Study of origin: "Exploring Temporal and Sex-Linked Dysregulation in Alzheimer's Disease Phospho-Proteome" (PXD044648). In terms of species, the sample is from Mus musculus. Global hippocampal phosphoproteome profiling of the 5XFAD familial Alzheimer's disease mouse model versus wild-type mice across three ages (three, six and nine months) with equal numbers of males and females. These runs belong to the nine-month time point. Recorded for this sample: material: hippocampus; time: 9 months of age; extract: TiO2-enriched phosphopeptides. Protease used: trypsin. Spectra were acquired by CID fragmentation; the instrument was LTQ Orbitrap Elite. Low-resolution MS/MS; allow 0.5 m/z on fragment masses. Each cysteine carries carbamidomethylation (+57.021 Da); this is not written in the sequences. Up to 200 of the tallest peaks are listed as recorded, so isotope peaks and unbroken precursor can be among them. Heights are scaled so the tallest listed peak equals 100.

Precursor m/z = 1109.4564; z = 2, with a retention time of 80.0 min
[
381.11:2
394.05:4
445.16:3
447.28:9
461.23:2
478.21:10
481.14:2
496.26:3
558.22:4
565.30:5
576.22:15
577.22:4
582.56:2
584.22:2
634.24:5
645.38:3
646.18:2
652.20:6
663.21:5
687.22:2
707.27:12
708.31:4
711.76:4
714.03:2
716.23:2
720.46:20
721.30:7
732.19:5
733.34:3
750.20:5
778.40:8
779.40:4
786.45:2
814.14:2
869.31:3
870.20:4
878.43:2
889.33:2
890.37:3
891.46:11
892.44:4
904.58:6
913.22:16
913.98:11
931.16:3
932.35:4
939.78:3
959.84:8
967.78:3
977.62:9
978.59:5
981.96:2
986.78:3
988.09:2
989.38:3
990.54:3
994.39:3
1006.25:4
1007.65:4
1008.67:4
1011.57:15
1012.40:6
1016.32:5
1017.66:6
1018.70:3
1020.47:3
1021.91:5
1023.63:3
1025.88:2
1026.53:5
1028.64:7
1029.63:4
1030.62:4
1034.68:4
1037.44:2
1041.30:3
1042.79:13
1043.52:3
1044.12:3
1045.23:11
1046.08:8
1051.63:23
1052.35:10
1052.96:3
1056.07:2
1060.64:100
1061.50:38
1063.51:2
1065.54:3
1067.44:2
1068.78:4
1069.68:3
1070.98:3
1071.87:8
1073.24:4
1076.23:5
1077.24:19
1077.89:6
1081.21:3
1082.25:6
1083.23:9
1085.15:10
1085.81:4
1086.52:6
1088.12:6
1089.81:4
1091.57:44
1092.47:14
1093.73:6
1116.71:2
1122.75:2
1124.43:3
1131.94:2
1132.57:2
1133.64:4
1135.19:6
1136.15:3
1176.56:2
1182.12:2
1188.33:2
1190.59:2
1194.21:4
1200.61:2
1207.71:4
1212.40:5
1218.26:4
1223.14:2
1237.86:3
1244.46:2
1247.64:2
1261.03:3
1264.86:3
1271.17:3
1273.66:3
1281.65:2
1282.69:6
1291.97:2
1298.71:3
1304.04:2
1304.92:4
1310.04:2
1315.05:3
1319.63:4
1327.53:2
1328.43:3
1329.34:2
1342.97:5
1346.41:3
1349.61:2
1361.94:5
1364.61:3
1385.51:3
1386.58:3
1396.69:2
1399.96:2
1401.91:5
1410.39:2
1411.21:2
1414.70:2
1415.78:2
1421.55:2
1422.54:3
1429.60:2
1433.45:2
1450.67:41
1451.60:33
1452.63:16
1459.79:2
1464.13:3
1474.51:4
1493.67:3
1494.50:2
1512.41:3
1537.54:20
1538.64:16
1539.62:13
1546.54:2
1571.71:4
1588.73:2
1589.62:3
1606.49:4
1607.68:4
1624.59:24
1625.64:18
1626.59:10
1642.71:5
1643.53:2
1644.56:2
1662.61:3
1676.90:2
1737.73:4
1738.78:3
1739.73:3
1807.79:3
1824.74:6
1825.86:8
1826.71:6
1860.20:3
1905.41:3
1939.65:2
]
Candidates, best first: {"S[Phospho]PESLSSPAM[Oxidation]EDLAMEWGGK": "confident, 99%"}
Modified residues: phosphorylation on S1 and oxidation on M10; Calculated monoisotopic mass: 2216.9007 Da; Bonds covered: 12 of 19; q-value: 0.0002; Species: Mus musculus; Measured neutral mass: 2216.898 Da
Fragment ions: 394.05: b3, 447.28: y4, 481.14: b4, 496.26: b5-H3PO4, 576.22: y5 or b5-H2O, 663.21: b6-H2O, 707.27: y6, 708.31: y6 13C, 750.20: b7-H2O, 778.40: y7, 779.40: y7 13C, 891.46: y8, 892.44: y8 13C, 913.22: y17++, 977.62: y18++, 1060.64: precursor-H3PO4++, 1083.23: b10, 1212.40: b11, 1327.53: b12, 1422.54: b13-H2O, 1450.67: y13, 1451.60: y13 13C, 1537.54: y14, 1538.64: y14 13C, 1624.59: y15 or b15-H2O, 1642.71: b15, 1643.53: b15 13C, 1737.73: y16, 1738.78: y16 13C, 1824.74: y17, 1825.86: y17 13C